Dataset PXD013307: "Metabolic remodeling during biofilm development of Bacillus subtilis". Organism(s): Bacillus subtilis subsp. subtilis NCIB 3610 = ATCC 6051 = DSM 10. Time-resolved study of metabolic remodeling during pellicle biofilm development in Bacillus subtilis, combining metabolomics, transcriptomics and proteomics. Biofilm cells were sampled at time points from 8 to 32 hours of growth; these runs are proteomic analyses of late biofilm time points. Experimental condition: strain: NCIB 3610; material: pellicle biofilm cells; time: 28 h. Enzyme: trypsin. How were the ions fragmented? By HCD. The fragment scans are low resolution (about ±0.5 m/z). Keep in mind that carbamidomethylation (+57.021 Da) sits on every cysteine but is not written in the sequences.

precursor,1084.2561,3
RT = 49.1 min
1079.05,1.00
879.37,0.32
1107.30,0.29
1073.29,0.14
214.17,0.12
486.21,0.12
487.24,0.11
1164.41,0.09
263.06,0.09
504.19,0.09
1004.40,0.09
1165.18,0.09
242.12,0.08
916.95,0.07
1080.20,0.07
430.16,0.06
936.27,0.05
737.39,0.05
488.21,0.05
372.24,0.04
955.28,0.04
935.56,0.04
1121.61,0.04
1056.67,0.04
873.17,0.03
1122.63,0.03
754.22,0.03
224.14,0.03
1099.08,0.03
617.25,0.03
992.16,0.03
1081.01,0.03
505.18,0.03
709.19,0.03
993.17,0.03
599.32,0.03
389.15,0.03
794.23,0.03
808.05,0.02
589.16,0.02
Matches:
#1 QIFDIHGLDTQIIAASIRHPQHVTEAALR | 0.90
Mods: none; Formula: C144H232N44O42; Precursor error: +2.9 ppm; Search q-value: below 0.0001; Source protein: Transaldolase (tal, P19669); Taxon: Bacillus subtilis; Neutral mass: 3249.746 Da
What each peak is:
p-NH3+++	1079.05
y16++	879.37
a2+	214.17
b4-H2O+	486.21
y21++	1164.41
b4+	504.19
b2+	242.12
y4+	430.16
b3-NH3+	372.24
y17++	935.56
y10+	1121.61
b6+	754.22
b2-H2O+	224.14
b5+	617.25
y18++	992.16
b4+ isotope	505.18
b5-H2O+	599.32
b3+	389.15
y14++	808.05